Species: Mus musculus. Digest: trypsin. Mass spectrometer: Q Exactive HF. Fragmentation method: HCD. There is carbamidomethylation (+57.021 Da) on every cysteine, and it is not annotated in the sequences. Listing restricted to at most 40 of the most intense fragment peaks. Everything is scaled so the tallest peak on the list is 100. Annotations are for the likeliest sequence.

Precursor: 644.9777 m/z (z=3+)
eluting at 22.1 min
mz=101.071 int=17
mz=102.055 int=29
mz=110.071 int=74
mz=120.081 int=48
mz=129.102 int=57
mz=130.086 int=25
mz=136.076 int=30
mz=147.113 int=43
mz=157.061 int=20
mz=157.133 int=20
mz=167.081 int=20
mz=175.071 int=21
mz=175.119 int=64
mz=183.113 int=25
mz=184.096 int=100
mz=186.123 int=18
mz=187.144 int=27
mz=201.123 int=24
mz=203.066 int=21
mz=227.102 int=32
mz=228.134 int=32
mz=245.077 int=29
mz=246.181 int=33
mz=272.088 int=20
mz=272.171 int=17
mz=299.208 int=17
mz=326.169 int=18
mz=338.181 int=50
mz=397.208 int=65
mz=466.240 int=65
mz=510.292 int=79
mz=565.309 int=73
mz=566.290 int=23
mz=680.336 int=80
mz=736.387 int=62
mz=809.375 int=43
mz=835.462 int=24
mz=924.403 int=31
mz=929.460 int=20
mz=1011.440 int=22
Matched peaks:
101.071,imm. Q
102.055,imm. E
136.076,imm. Y
157.061,SS-H2O internal
175.071,SS internal
175.119,y1
203.066,SD internal
227.102,PE internal
228.134,VQ internal
245.077,DE internal
326.169,K(+100.02)P internal
338.181,y2
397.208,PAK(+100.02) internal
466.240,y3
510.292,b4
565.309,y4
680.336,y5
736.387,b6
809.375,y6
835.462,b7
924.403,y7
1011.440,y8
Best hit: LPAK(+100.02)PEVSSDEDVQYR [0.99]
Modifications: succinylation on K4
Elemental formula: C83H129N21O32
Monoisotopic mass: 1931.9113 Da
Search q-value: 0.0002
Protein match: Trifunctional enzyme subunit alpha, mitochondrial (Hadha, Q8BMS1)
Residues: 661-676
Measured neutral mass: 1931.911 Da